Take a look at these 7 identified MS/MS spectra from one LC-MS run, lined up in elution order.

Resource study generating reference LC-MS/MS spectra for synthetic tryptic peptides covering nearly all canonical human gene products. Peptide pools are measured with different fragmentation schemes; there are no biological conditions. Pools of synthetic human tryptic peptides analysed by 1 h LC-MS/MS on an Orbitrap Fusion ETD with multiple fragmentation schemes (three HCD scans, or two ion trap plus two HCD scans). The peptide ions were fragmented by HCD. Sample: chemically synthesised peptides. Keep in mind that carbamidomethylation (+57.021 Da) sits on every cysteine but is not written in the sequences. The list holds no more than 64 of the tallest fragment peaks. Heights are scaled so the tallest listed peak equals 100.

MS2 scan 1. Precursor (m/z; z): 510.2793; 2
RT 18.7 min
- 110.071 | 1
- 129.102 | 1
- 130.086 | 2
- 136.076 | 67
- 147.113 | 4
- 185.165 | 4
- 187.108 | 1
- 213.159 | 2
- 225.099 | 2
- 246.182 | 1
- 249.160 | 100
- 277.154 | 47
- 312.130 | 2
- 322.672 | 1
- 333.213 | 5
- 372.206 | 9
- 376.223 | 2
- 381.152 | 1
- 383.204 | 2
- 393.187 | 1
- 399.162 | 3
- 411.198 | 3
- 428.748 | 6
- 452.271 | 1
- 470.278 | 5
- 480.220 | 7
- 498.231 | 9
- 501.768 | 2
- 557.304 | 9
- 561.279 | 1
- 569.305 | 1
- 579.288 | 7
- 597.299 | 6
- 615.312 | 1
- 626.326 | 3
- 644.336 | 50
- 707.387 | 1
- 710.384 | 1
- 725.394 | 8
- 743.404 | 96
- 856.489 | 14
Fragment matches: y1+ 147.11, y2+ 246.18, y3+ 333.21, y5+ 557.30, y6+ 644.34, y6++ 322.67, y7+ 743.40, y7++ 372.21, y8+ 856.49, y8++ 428.75, b2+ 277.15, b3+ 376.22, y1-H2O+ 129.10, y1-NH3+ 130.09, y6-H2O+ 626.33, y7-H2O+ 725.39, a2+ 249.16, parent-NH3++ 501.77, int. LV-CO 185.17, int. VS 187.11, int. LV 213.16, int. SH 225.10, int. SSH 312.13, int. SSHS 399.16, int. VSSH 411.20, H immonium 110.07, Y immonium 136.08
Proposed sequence: YLVSSHSVK - very high, 99%
Mods: none; Bond coverage: 7 of 8; Order not fixed by the main ion series: S5-H6

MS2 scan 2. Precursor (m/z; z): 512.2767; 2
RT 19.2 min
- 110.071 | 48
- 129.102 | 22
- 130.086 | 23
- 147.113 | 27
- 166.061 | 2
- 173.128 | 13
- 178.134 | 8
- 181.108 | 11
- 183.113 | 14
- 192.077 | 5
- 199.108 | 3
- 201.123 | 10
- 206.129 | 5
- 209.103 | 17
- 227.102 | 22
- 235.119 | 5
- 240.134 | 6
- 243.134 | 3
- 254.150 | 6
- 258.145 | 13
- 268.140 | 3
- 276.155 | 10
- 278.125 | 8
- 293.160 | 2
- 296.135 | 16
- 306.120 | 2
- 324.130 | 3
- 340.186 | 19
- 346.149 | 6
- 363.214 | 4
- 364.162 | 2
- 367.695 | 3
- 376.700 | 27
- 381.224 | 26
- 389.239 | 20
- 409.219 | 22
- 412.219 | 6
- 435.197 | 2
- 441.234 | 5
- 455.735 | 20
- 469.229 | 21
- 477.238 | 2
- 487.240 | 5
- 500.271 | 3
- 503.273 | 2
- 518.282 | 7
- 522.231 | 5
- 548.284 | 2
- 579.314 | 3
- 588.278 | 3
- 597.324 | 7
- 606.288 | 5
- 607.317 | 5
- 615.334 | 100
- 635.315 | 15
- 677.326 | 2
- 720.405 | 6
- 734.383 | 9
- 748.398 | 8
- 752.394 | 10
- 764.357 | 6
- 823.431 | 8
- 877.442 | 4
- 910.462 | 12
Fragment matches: y1+ 147.11, y2+ 276.16, y3+ 389.24, y4+ 518.28, y5+ 615.33, y6+ 752.39, y6++ 376.70, y7+ 823.43, y7++ 412.22, y8+ 910.46, y8++ 455.74, b2+ 201.12, b4+ 409.22, b6+ 635.32, b7+ 748.40, b8+ 877.44, y1-H2O+ 129.10, y1-NH3+ 130.09, y2-H2O+ 258.15, y4-H2O+ 500.27, y5-H2O+ 597.32, y6-H2O+ 734.38, y6-H2O++ 367.70, b2-H2O+ 183.11, b3-H2O+ 254.15, a2+ 173.13, a4+ 381.22, a6+ 607.32, a7+ 720.41, parent-H2O++ 503.27, int. AH-CO 181.11, int. PE-CO 199.11, int. AH 209.10, int. PE 227.10, int. HP 235.12, int. EL 243.13, int. SAH-H2O 278.13, int. SAH 296.14, int. PEL 340.19, int. HPE-H2O 346.15, int. HPE 364.16, int. AHPE 435.20, int. PELE 469.23, H immonium 110.07
Proposed sequence: LSAHPELEK - very high, 99%
Mods: none; Bond coverage: 8 of 8; Order not fixed by the main ion series: none

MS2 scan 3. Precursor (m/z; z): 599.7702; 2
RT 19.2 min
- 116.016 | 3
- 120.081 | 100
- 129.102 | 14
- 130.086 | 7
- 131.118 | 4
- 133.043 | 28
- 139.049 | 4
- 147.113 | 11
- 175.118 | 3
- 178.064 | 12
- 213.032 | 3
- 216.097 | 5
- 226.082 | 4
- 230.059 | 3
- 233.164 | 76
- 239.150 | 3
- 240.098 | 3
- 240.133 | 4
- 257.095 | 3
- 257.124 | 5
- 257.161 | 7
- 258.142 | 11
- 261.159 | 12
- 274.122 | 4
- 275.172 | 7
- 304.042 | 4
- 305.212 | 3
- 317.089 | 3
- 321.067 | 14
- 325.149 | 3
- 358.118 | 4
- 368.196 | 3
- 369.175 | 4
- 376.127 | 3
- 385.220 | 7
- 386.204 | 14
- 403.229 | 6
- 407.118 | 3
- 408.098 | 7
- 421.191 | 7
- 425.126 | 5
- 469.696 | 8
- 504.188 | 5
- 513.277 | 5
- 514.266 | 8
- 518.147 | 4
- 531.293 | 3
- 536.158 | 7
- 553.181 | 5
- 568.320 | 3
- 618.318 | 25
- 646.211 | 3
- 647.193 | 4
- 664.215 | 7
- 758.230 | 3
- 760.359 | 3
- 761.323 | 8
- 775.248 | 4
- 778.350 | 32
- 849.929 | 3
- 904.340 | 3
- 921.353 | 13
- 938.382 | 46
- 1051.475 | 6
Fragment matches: y1+ 147.11, y2+ 275.17, y3+ 403.23, y4+ 531.29, y5+ 618.32, y6+ 778.35, y7+ 938.38, y7++ 469.70, y8+ 1051.48, b2+ 261.16, b3+ 421.19, y1-H2O+ 129.10, y1-NH3+ 130.09, y2-H2O+ 257.16, y2-NH3+ 258.14, y3-H2O+ 385.22, y3-NH3+ 386.20, y4-H2O+ 513.28, y4-NH3+ 514.27, y6-NH3+ 761.32, y7-NH3+ 921.35, a2+ 233.16, int. SQ 216.10, int. QQ 257.12, int. LC 274.12, int. CC 321.07, int. CSQ-H2O 358.12, int. CSQ 376.13, int. CCS 408.10, int. CSQQ 504.19, int. CCSQ 536.16, F immonium 120.08, C(cam) immonium 133.04
Proposed sequence: FLCCSQQQK - very high, 99%
Mods: only the fixed ones; Bond coverage: 8 of 8; Order not fixed by the main ion series: none

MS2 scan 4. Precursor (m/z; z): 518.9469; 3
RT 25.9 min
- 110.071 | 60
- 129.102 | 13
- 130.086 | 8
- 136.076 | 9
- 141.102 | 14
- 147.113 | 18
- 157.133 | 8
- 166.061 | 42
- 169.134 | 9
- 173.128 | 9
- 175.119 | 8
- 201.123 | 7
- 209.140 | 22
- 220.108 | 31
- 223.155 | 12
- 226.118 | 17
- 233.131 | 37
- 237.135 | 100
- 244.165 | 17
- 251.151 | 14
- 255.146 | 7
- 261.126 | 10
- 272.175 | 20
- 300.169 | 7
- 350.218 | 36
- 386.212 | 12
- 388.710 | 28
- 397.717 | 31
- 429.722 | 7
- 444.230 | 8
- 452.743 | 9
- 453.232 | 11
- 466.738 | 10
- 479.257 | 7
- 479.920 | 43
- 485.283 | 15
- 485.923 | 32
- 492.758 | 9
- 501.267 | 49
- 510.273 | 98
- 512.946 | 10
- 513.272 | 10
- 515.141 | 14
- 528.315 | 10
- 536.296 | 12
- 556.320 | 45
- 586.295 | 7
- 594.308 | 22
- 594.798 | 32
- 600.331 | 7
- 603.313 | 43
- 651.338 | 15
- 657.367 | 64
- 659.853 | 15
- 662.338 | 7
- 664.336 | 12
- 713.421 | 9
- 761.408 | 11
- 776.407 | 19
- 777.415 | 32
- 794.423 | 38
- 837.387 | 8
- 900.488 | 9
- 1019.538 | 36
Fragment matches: y1+ 175.12, y2+ 272.18, y3+ 386.21, y4+ 485.28, y5+ 556.32, y6+ 657.37, y7+ 794.42, y7++ 397.72, y9+ 1019.54, y9++ 510.27, y10++ 603.31, y11++ 659.85, y12+++ 485.92, b2+ 237.14, b3+ 350.22, b4+ 536.30, b6+ 761.41, y2-NH3+ 255.15, y7-H2O++ 388.71, y8-H2O++ 452.74, y8-NH3++ 453.23, y9-H2O++ 501.27, y10-H2O++ 594.31, y10-NH3++ 594.80, y11-NH3++ 651.34, a2+ 209.14, parent-H2O+++ 512.95, parent-NH3+++ 513.27, int. HI-CO 223.16, int. PQ 226.12, int. HI 251.15, int. IW 300.17, H immonium 110.07
Proposed sequence: VHIWPQHTAVNPR - very high, 99%
Mods: none; Bond coverage: 11 of 12; Order not fixed by the main ion series: P5-Q6

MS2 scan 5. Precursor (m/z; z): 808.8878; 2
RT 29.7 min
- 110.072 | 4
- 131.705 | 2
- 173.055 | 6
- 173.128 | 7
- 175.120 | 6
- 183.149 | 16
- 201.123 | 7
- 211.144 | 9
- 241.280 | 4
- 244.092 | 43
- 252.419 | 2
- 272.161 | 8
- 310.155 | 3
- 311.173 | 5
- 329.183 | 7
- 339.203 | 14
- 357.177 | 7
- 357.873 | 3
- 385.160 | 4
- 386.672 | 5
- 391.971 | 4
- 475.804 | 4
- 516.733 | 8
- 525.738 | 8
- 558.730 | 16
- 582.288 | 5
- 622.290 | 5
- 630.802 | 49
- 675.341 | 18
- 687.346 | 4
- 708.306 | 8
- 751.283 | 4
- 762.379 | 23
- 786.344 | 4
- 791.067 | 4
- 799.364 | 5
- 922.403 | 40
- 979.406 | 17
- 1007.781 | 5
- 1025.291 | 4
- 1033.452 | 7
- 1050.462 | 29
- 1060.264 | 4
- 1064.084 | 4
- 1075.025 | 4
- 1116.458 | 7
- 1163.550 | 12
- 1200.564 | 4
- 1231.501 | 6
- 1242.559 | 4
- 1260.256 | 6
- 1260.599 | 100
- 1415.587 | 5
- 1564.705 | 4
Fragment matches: y1+ 175.12, y6+ 675.34, y7+ 762.38, y8+ 922.40, y9+ 1050.46, y9++ 525.74, y10+ 1163.55, y11+ 1260.60, y11++ 630.80, y12++ 687.35, b2+ 173.06, b3+ 244.09, b4+ 357.18, y9-H2O++ 516.73, y11-NH3++ 622.29, a4+ 329.18, int. LP-CO 183.15, int. LP 211.14, int. PLQ 339.20
Proposed sequence: GDALPLQCSPTSSQR - very high, 99%
Mods: only the fixed ones; Bond coverage: 9 of 14; Order not fixed by the main ion series: G1-D2, P10-Q14

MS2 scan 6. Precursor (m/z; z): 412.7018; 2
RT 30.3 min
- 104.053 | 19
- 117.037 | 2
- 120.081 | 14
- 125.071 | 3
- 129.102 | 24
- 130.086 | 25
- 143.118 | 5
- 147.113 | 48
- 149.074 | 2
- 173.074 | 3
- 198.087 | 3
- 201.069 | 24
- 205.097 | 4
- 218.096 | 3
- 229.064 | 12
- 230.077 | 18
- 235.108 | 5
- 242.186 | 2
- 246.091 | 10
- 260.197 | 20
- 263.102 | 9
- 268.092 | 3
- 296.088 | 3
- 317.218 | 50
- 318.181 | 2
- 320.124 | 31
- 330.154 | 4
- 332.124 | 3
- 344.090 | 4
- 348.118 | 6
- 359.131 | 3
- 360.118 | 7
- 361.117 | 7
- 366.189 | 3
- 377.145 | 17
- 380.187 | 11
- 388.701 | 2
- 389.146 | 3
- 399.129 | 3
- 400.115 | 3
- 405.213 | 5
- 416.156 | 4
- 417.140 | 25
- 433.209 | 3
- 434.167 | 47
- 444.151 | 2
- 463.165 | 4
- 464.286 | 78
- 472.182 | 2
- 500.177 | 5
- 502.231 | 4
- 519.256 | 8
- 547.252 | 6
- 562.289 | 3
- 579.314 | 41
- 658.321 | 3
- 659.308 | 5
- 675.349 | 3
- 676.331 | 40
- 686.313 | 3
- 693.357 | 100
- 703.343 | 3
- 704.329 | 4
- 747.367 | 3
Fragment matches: y1+ 147.11, y2+ 260.20, y3+ 317.22, y4+ 464.29, y5+ 579.31, y6+ 693.36, b2+ 246.09, b3+ 361.12, y1-H2O+ 129.10, y1-NH3+ 130.09, y2-H2O+ 242.19, y5-NH3+ 562.29, y6-H2O+ 675.35, y6-NH3+ 676.33, b2-NH3+ 229.06, b3-NH3+ 344.09, a2+ 218.10, int. FG 205.10, int. ND 230.08, int. DF-CO 235.11, int. DF 263.10, int. FGI 318.18, int. DFG 320.12, int. NDF 377.15, int. DFGI 433.21, int. NDFG 434.17, M immonium 104.05, F immonium 120.08
Proposed sequence: MNDFGIK - very high, 99%
Mods: none; Bond coverage: 6 of 6; Order not fixed by the main ion series: none

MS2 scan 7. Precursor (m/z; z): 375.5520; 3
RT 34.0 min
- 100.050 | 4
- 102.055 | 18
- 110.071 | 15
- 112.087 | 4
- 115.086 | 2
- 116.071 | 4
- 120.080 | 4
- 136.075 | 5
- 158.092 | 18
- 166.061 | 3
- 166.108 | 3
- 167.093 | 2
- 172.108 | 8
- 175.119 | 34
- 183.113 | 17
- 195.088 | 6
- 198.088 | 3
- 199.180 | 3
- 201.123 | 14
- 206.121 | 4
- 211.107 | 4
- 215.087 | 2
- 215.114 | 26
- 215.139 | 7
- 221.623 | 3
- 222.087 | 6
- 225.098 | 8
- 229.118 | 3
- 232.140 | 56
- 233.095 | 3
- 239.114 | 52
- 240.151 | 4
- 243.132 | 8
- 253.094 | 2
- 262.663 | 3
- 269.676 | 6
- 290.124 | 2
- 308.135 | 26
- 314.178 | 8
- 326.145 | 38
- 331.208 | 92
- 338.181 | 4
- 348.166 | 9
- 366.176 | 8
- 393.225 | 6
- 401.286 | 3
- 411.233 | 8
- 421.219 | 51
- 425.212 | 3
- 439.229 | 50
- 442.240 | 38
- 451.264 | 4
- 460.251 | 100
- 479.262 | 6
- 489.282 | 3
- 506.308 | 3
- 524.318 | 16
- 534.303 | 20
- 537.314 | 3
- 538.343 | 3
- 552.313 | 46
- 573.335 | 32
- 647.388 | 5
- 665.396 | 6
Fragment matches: y1+ 175.12, y2+ 232.14, y3+ 331.21, y3++ 166.11, y4+ 460.25, y5+ 573.34, b2+ 239.11, b3+ 326.15, b4+ 439.23, b5+ 552.31, b6+ 665.40, y1-NH3+ 158.09, y2-NH3+ 215.11, y3-NH3+ 314.18, y4-H2O+ 442.24, y4-H2O++ 221.62, b3-H2O+ 308.14, b4-H2O+ 421.22, b5-H2O+ 534.30, b6-H2O+ 647.39, a4+ 411.23, a5+ 524.32, int. SL-H2O 183.11, int. SL 201.12, int. EV-H2O 211.11, int. LE-CO 215.14, int. HS 225.10, int. EV 229.12, int. LE 243.13, int. HSL 338.18, int. HSLL 451.26, E immonium 102.06, H immonium 110.07, R-NH3 immonium 112.09
Proposed sequence: THSLLLEVGR - very high, 99%
Mods: none; Bond coverage: 8 of 9; Order not fixed by the main ion series: T1-H2